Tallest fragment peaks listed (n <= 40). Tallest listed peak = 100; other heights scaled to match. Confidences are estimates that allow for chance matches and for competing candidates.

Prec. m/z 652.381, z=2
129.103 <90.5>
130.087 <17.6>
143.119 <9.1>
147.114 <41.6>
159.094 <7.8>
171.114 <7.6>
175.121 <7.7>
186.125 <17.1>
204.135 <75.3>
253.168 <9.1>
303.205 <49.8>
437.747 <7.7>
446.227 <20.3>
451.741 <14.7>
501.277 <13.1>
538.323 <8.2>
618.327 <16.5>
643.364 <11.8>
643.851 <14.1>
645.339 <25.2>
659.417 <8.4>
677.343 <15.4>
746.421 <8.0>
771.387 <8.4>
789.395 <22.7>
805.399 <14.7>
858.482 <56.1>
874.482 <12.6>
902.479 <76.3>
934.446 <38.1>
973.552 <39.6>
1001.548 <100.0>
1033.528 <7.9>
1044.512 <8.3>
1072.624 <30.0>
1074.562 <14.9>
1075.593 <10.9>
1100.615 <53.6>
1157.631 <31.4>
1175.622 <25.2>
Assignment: LRYPDGSLVVGK (90%)
Modified residues: none
Share of listed intensity explained: 71%
Bond coverage: 6 of 11
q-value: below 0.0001
Measured neutral mass: 1302.747 Da
Order not fixed by the main ion series: L1-D5, G6-S7
Ions assigned: 147.114 y1 +K; 204.135 y2 +G; 303.205 y3 +V; 659.417 y7; 645.339 b5; 789.395 b7 +GS; 902.479 b8 +L; 451.741 b8++; 1001.548 b9 +V; 501.277 b9++; 1100.615 b10 +V; 1157.631 b11 +G; 129.103 y1-H2O; 130.087 y1-NH3; 186.125 y2-H2O; 253.168 b2-NH3; 771.387 b7-H2O; 874.482 a8; 973.552 a9; 1072.624 a10; 643.364 parent-H2O++

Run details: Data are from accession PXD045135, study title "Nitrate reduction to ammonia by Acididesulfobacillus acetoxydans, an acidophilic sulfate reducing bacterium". Sample origin: Acididesulfobacillus acetoxydans. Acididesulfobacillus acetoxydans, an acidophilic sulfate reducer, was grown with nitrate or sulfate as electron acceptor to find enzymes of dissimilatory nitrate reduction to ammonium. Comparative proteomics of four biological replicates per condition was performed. The sample was digested using trypsin. For these measurements the instrument was Orbitrap Exploris 480 and fragmentation was done by HCD.